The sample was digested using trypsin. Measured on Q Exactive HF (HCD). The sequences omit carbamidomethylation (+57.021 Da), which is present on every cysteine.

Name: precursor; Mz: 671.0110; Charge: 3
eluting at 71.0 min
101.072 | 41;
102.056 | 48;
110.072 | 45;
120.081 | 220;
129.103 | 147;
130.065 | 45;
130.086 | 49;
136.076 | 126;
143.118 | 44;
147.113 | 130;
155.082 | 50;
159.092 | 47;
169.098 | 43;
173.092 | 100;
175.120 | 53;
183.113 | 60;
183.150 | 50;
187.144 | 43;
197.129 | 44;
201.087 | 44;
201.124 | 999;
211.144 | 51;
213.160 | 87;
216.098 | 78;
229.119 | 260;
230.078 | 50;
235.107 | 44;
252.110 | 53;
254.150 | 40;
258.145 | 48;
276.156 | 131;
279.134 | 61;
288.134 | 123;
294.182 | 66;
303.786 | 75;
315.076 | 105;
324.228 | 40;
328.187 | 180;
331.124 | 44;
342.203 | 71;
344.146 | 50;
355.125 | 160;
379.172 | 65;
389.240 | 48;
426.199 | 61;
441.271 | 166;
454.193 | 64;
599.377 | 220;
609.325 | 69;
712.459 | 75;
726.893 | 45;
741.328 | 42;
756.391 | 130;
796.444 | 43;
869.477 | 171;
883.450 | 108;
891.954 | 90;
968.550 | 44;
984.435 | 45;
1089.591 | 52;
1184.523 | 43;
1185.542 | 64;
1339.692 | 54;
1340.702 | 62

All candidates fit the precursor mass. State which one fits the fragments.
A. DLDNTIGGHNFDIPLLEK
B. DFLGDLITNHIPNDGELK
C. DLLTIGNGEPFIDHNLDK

Candidate A: DLDNTIGGHNFDIPLLEK.

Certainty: near certain, 99%
Peak identities: 102.056 is immonium E, 110.072 is immonium H, 120.081 is immonium F, 129.103 is y1-H2O, 130.086 is y1-NH3, 147.113 is y1, 183.150 is internal IP-CO, 201.124 is a2, 211.144 is internal IP, 216.098 is internal NT, 229.119 is b2, 230.078 is internal DN, 252.110 is internal HN, 258.145 is y2-H2O, 276.156 is y2, 324.228 is internal IPL, 331.124 is internal DNT, 344.146 is b3, 389.240 is y3, 599.377 is y5, 712.459 is y6, 726.893 is y13^2+, 883.450 is y16-NH3^2+, 891.954 is y16^2+, 1184.523 is b11, 1339.692 is y12, 1340.702 is y12 isotope